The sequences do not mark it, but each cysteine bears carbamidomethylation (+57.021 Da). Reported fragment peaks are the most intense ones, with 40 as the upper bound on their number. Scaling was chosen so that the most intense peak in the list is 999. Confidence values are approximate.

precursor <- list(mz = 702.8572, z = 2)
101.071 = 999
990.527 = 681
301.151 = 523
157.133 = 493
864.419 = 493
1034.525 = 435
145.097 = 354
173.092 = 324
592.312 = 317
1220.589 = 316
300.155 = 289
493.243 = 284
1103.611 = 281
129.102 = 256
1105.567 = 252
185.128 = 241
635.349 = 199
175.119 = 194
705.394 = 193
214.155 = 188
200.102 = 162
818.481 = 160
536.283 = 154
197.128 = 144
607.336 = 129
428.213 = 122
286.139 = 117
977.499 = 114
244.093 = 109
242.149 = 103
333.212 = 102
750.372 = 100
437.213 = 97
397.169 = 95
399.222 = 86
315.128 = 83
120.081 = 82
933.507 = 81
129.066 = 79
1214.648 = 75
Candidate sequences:
  ALDAGINDVVFDR - 0.99
PTMs: none
Elemental formula: C61H97N17O21
Mass error: -3.3 ppm
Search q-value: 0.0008
Protein match: Large ribosomal subunit protein uL18 (rplR, E6MHL0)
Fragment assignments: [(120.081, "imm F"), (157.133, "a2"), (175.119, "y1"), (185.128, "b2"), (242.149, "internal AGI"), (244.093, "internal DAG"), (300.155, "b3"), (428.213, "b5"), (437.213, "y3"), (536.283, "y4"), (635.349, "y5"), (750.372, "y6"), (864.419, "y7"), (977.499, "y8"), (1034.525, "y9"), (1105.567, "y10"), (1220.589, "y11")]

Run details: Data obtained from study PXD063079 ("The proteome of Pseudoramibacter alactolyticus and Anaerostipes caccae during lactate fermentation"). The study's record names Anaerostipes caccae and Pseudoramibacter alactolyticus. Peptides were produced with trypsin as the protease. Data were collected with HCD fragmentation on Q Exactive.